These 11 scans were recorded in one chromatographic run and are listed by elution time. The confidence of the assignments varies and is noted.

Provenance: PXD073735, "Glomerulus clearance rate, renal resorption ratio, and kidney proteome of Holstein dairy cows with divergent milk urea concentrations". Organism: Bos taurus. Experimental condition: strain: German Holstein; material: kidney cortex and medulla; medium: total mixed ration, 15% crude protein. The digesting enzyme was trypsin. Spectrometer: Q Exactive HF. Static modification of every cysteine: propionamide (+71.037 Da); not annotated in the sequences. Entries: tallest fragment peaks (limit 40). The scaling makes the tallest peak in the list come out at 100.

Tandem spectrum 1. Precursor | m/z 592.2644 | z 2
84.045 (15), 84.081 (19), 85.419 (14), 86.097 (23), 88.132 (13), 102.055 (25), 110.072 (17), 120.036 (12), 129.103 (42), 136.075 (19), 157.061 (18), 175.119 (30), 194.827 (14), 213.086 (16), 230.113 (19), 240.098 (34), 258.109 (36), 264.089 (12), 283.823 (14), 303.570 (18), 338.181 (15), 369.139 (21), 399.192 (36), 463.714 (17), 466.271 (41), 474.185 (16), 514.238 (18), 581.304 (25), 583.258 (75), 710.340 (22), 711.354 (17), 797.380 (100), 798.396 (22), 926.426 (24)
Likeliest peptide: [+27.9949]-QTESEDKYR
Confidence in the match: 90%
Bonds covered: 8 of 8
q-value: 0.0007
Neutral mass: 1182.514 Da
Annotated peaks:
84.045 15 E-H2O immonium
84.081 19 K-NH3 immonium
85.419 14 unknown
86.097 23 unknown
88.132 13 unknown
102.055 25 E immonium
110.072 17 unknown
120.036 12 unknown
129.103 42 unknown
136.075 19 Y immonium
157.061 18 b1
175.119 30 y1
194.827 14 unknown
213.086 16 unknown
230.113 19 a2
240.098 34 b2-H2O
258.109 36 b2
264.089 12 unknown
283.823 14 unknown
303.570 18 unknown
338.181 15 y2
369.139 21 b3-H2O
399.192 36 y6²⁺
463.714 17 y7²⁺
466.271 41 y3
474.185 16 b4
514.238 18 y8²⁺
581.304 25 y4
583.258 75 p-H2O²⁺
710.340 22 y5
711.354 17 unknown
797.380 100 y6
798.396 22 unknown
926.426 24 y7

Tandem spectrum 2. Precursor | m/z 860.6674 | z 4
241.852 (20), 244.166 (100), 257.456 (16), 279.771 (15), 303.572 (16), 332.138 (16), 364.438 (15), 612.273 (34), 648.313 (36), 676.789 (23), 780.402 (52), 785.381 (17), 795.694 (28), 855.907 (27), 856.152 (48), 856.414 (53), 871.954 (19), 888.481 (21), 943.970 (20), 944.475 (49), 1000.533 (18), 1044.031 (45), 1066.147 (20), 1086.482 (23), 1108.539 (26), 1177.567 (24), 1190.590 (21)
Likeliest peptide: AREDAEGQTQHESLGSAGTSTRDPPVSLSTEPK with an M+1 precursor
Confidence in the match: 90%
Bonds covered: 8 of 32
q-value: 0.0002
Neutral mass: 3438.640 Da (M+1 peak)
Annotated peaks:
241.852 20 unknown
244.166 100 y2
257.456 16 unknown
279.771 15 unknown
303.572 16 unknown
332.138 16 unknown
364.438 15 unknown
612.273 34 b11²⁺
648.313 36 unknown
676.789 23 b12²⁺
780.402 52 unknown
785.381 17 unknown
795.694 28 b23³⁺
855.907 27 p-H2O⁴⁺
856.152 48 p-NH3⁴⁺
856.414 53 unknown
871.954 19 y17²⁺
888.481 21 unknown
943.970 20 y19²⁺
944.475 49 y19²⁺ 13C
1000.533 18 y20²⁺
1044.031 45 y21²⁺
1066.147 20 unknown
1086.482 23 b10
1108.539 26 y22²⁺
1177.567 24 unknown
1190.590 21 unknown

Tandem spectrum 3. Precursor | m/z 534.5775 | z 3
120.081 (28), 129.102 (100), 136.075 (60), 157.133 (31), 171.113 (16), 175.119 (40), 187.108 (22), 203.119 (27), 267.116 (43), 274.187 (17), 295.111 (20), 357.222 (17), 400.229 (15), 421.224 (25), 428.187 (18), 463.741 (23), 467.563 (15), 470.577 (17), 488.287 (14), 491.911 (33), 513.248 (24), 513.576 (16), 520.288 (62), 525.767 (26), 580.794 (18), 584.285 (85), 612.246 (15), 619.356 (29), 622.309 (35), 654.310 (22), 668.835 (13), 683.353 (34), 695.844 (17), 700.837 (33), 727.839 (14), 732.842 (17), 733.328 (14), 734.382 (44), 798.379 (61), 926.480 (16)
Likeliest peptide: MFM[+31.9898]AYKDVYM[+15.9949]VR
Confidence in the match: 55%
Lower-ranked matches: M[+31.9898]FMAYKDVYM[+15.9949]VR (35%)
The fragments leave the site open.
Neutral mass: 1600.711 Da
Annotated peaks (first sequence):
120.081 28 F immonium
129.102 100 unknown
136.075 60 Y immonium
157.133 31 unknown
171.113 16 unknown
175.119 40 y1
187.108 22 unknown
203.119 27 unknown
267.116 43 unknown
274.187 17 y2
295.111 20 unknown
357.222 17 y3-CH4SO
400.229 15 unknown
421.224 25 y3
428.187 18 unknown
463.741 23 y7²⁺
467.563 15 unknown
470.577 17 unknown
488.287 14 unknown
491.911 33 unknown
513.248 24 unknown
513.576 16 unknown
520.288 62 y4-CH4SO
525.767 26 unknown
580.794 18 y9²⁺
584.285 85 y4
612.246 15 unknown
619.356 29 y5-CH4SO
622.309 35 unknown
654.310 22 unknown
668.835 13 unknown
683.353 34 y5
695.844 17 unknown
700.837 33 unknown
727.839 14 unknown
732.842 17 unknown
733.328 14 unknown
734.382 44 y6-CH4SO
798.379 61 y6
926.480 16 y7

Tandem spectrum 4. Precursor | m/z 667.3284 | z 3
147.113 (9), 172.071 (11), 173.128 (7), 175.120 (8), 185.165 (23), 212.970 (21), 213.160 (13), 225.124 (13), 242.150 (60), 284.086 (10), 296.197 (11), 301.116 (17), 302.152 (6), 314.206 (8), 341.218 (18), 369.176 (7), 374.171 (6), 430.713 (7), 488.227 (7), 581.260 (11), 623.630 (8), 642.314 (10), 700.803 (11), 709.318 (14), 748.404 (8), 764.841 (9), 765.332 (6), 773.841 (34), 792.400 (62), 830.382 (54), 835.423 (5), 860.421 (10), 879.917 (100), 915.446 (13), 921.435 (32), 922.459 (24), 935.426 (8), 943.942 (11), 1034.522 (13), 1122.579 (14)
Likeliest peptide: IQVLQ[+0.9840]QQADDAEERAER
Confidence in the match: 95%
Bonds covered: 9 of 16
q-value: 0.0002
Neutral mass: 1998.963 Da
Annotated peaks:
147.113 9 unknown
172.071 11 unknown
173.128 7 unknown
175.120 8 y1
185.165 23 internal VL-CO
212.970 21 unknown
213.160 13 internal VL
225.124 13 b2-NH3
242.150 60 b2
284.086 10 unknown
296.197 11 unknown
301.116 17 unknown
302.152 6 unknown
314.206 8 unknown
341.218 18 b3
369.176 7 unknown
374.171 6 unknown
430.713 7 y7²⁺
488.227 7 y8²⁺
581.260 11 y10²⁺
623.630 8 unknown
642.314 10 unknown
700.803 11 y12-NH3²⁺
709.318 14 y12²⁺
748.404 8 unknown
764.841 9 y13-H2O²⁺
765.332 6 y13-NH3²⁺
773.841 34 y13²⁺
792.400 62 unknown
830.382 54 y14²⁺
835.423 5 unknown
860.421 10 y7
879.917 100 y15²⁺
915.446 13 unknown
921.435 32 unknown
922.459 24 unknown
935.426 8 y16-NH3²⁺
943.942 11 y16²⁺
1034.522 13 unknown
1122.579 14 unknown

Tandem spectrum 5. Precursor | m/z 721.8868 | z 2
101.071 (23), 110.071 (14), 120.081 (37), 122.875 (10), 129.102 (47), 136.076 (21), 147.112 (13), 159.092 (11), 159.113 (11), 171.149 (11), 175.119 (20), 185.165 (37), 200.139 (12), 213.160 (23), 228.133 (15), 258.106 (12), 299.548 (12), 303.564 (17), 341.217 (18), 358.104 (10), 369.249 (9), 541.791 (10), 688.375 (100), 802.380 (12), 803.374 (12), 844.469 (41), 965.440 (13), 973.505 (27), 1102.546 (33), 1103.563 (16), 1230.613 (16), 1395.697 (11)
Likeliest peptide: IVQEEGVPTLW[+15.9949]R
Confidence in the match: 70%
Lower-ranked matches: other (30%)
Neutral mass: 1441.759 Da
Annotated peaks:
101.071 23 Q immonium
110.071 14 unknown
120.081 37 unknown
122.875 10 unknown
129.102 47 unknown
136.076 21 unknown
147.112 13 unknown
159.092 11 W immonium
159.113 11 unknown
171.149 11 unknown
175.119 20 y1
185.165 37 a2
200.139 12 internal VQ-CO
213.160 23 b2
228.133 15 internal VQ
258.106 12 internal QE
299.548 12 unknown
303.564 17 unknown
341.217 18 b3
358.104 10 unknown
369.249 9 unknown
541.791 10 unknown
688.375 100 y5
802.380 12 unknown
803.374 12 unknown
844.469 41 y7
965.440 13 unknown
973.505 27 y8
1102.546 33 y9
1103.563 16 unknown
1230.613 16 y10
1395.697 11 unknown

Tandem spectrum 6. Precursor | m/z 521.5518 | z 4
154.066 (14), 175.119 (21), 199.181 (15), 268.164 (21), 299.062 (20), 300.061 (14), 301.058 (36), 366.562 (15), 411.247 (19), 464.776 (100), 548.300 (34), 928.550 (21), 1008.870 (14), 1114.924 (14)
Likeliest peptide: LSTQAEGLQLLPGLIHVHR with an M+1 precursor
Confidence in the match: 60%
Lower-ranked matches: other (40%)
Neutral mass: 2082.178 Da (M+1 peak)
Annotated peaks:
154.066 14 unknown
175.119 21 y1
199.181 15 unknown
268.164 21 internal LPG
299.062 20 unknown
300.061 14 unknown
301.058 36 unknown
366.562 15 unknown
411.247 19 y3
464.776 100 y8²⁺
548.300 34 y4
928.550 21 y8
1008.870 14 unknown
1114.924 14 unknown

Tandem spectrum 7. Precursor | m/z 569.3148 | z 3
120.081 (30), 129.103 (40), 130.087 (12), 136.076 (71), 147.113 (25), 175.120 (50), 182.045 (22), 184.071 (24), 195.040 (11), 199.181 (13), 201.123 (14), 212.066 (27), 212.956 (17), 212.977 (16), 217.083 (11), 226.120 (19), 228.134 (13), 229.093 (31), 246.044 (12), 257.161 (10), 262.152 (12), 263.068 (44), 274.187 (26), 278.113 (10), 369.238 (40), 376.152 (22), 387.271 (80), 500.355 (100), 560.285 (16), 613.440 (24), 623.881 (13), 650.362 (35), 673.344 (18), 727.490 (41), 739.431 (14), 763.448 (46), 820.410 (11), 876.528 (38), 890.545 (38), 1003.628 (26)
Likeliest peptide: NNTEDKLYNLLLVR with an M+1 precursor
Confidence in the match: 99%
Bonds covered: 9 of 13
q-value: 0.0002
Neutral mass: 1704.923 Da (M+1 peak)
Annotated peaks:
120.081 30 unknown
129.103 40 unknown
130.087 12 unknown
136.076 71 Y immonium
147.113 25 unknown
175.120 50 y1
182.045 22 unknown
184.071 24 unknown
195.040 11 unknown
199.181 13 unknown
201.123 14 unknown
212.066 27 b2-NH3
212.956 17 unknown
212.977 16 unknown
217.083 11 unknown
226.120 19 unknown
228.134 13 internal NL
229.093 31 b2
246.044 12 unknown
257.161 10 y2-NH3
262.152 12 unknown
263.068 44 unknown
274.187 26 y2
278.113 10 internal YN
369.238 40 unknown
376.152 22 unknown
387.271 80 y3
500.355 100 y4
560.285 16 unknown
613.440 24 y5
623.881 13 y10²⁺
650.362 35 unknown
673.344 18 unknown
727.490 41 unknown
739.431 14 unknown
763.448 46 unknown
820.410 11 unknown
876.528 38 unknown
890.545 38 y7
1003.628 26 y8

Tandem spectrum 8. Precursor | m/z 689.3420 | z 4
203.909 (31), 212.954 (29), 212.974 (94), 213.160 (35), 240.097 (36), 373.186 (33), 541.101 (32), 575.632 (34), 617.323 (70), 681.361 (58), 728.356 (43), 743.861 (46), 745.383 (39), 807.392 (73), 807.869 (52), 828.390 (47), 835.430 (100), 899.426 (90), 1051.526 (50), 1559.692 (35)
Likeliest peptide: VDDEEKQHFIPFQQIAM[+15.9949]ETYIR with an M+1 precursor
Confidence in the match: 55%
Lower-ranked matches: other (45%)
Neutral mass: 2753.339 Da (M+1 peak)
Annotated peaks:
203.909 31 unknown
212.954 29 unknown
212.974 94 unknown
213.160 35 unknown
240.097 36 unknown
373.186 33 internal PFQ
541.101 32 unknown
575.632 34 unknown
617.323 70 unknown
681.361 58 y5
728.356 43 unknown
743.861 46 unknown
745.383 39 unknown
807.392 73 b13²⁺
807.869 52 unknown
828.390 47 y6
835.430 100 y7-CH4SO
899.426 90 y7
1051.526 50 unknown
1559.692 35 unknown

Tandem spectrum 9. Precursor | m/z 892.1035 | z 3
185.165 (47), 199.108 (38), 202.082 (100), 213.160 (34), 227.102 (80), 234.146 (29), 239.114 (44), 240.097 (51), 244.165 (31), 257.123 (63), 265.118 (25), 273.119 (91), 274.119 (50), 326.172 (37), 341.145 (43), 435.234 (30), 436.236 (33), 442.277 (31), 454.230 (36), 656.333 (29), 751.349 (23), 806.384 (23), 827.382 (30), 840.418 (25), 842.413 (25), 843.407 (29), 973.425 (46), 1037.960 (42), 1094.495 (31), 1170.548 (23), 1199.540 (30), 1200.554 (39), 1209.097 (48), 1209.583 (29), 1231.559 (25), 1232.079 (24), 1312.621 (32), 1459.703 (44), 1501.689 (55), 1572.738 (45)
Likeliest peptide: IVSWLEYESSFSDEDAEKAQALR with an M+1 precursor
Confidence in the match: 60%
Lower-ranked matches: other (40%)
Neutral mass: 2673.289 Da (M+1 peak)
Annotated peaks:
185.165 47 a2
199.108 38 unknown
202.082 100 unknown
213.160 34 b2
227.102 80 unknown
234.146 29 unknown
239.114 44 unknown
240.097 51 unknown
244.165 31 unknown
257.123 63 unknown
265.118 25 unknown
273.119 91 unknown
274.119 50 unknown
326.172 37 unknown
341.145 43 unknown
435.234 30 y8-NH3²⁺
436.236 33 unknown
442.277 31 unknown
454.230 36 unknown
656.333 29 unknown
751.349 23 unknown
806.384 23 unknown
827.382 30 y15²⁺
840.418 25 unknown
842.413 25 unknown
843.407 29 unknown
973.425 46 y17²⁺
1037.960 42 y18²⁺
1094.495 31 y19²⁺
1170.548 23 unknown
1199.540 30 unknown
1200.554 39 unknown
1209.097 48 unknown
1209.583 29 unknown
1231.559 25 unknown
1232.079 24 unknown
1312.621 32 unknown
1459.703 44 unknown
1501.689 55 unknown
1572.738 45 unknown

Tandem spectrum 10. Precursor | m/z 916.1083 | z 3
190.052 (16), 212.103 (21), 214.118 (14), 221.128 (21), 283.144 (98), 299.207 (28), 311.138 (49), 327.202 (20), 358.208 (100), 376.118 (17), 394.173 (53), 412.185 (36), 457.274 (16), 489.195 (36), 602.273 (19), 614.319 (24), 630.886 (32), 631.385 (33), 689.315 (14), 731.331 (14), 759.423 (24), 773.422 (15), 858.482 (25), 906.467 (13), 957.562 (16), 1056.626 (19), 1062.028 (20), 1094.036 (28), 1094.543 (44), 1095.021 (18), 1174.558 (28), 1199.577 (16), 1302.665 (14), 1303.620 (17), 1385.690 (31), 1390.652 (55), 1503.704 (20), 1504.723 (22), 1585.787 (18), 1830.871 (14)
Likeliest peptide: YFTFPFEDISLSVEESM[+15.9949]IHVPNK with an M+1 precursor
Confidence in the match: 90%
Bonds covered: 8 of 22
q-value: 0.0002
Neutral mass: 2745.303 Da (M+1 peak)
Annotated peaks:
190.052 16 unknown
212.103 21 unknown
214.118 14 unknown
221.128 21 unknown
283.144 98 a2
299.207 28 unknown
311.138 49 b2
327.202 20 unknown
358.208 100 y3
376.118 17 unknown
394.173 53 b3-H2O
412.185 36 b3
457.274 16 y4
489.195 36 internal PFED
602.273 19 unknown
614.319 24 unknown
630.886 32 unknown
631.385 33 unknown
689.315 14 internal PFEDIS
731.331 14 unknown
759.423 24 unknown
773.422 15 unknown
858.482 25 unknown
906.467 13 unknown
957.562 16 unknown
1056.626 19 unknown
1062.028 20 y19-CH4SO²⁺
1094.036 28 y19²⁺
1094.543 44 y19²⁺ 13C
1095.021 18 unknown
1174.558 28 unknown
1199.577 16 y10
1302.665 14 unknown
1303.620 17 unknown
1385.690 31 y12
1390.652 55 unknown
1503.704 20 unknown
1504.723 22 unknown
1585.787 18 y14
1830.871 14 unknown

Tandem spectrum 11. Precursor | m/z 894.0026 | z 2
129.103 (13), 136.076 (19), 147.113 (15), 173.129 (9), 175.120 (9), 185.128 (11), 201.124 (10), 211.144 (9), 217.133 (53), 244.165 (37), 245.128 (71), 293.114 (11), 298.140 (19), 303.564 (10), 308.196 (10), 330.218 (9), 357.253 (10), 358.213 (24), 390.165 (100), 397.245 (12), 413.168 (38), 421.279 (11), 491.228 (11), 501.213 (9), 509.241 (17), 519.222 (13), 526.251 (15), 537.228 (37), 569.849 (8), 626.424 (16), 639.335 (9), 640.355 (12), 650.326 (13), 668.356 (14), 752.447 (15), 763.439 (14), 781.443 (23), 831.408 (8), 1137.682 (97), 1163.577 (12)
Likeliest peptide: [+27.9949]-TYPFLPTVVDGVLLPK
Confidence in the match: 90%
Bonds covered: 8 of 15
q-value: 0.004
Neutral mass: 1785.991 Da
Annotated peaks:
129.103 13 y1-H2O
136.076 19 Y immonium
147.113 15 y1
173.129 9 internal TV-CO
175.120 9 unknown
185.128 11 unknown
201.124 10 internal TV
211.144 9 internal LP
217.133 53 internal PF-CO
244.165 37 y2
245.128 71 internal PF
293.114 11 b2
298.140 19 unknown
303.564 10 unknown
308.196 10 unknown
330.218 9 unknown
357.253 10 y3
358.213 24 internal PFL
390.165 100 b3
397.245 12 internal PTVV
413.168 38 unknown
421.279 11 unknown
491.228 11 unknown
501.213 9 unknown
509.241 17 a4
519.222 13 b4-H2O
526.251 15 unknown
537.228 37 b4
569.849 8 unknown
626.424 16 y6
639.335 9 unknown
640.355 12 unknown
650.326 13 b5
668.356 14 unknown
752.447 15 unknown
763.439 14 unknown
781.443 23 unknown
831.408 8 unknown
1137.682 97 y11
1163.577 12 unknown